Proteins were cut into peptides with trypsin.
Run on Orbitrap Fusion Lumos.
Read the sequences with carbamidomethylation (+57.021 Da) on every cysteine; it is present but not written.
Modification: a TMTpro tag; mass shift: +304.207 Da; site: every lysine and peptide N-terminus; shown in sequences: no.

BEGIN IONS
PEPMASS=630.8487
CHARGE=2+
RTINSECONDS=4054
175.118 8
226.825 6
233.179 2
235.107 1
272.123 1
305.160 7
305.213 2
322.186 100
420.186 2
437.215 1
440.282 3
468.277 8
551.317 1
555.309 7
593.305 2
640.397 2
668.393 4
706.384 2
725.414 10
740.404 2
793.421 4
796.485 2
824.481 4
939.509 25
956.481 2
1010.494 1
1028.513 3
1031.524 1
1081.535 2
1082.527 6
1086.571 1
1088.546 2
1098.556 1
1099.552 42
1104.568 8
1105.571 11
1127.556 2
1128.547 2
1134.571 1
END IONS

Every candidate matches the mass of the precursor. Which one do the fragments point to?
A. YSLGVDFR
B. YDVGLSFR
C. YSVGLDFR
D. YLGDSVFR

Candidate A. A count of matched b and y ions gives 13 for A, 6 for B, 10 for C and 6 for D.

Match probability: 99%
Peak annotations: 175.118: y1 | 322.186: y2 | 437.215: y3 | 593.305: y5 | 706.384: y6 | 793.421: y7 | 468.277: b1 | 555.309: b2 | 668.393: b3 | 725.414: b4 | 824.481: b5 | 939.509: b6 | 1086.571: b7 | 305.160: y2-NH3 | 420.186: y3-NH3 | 440.282: a1 | 640.397: a3 | 796.485: a5 | 272.123: GVD internal | 305.213: whole tag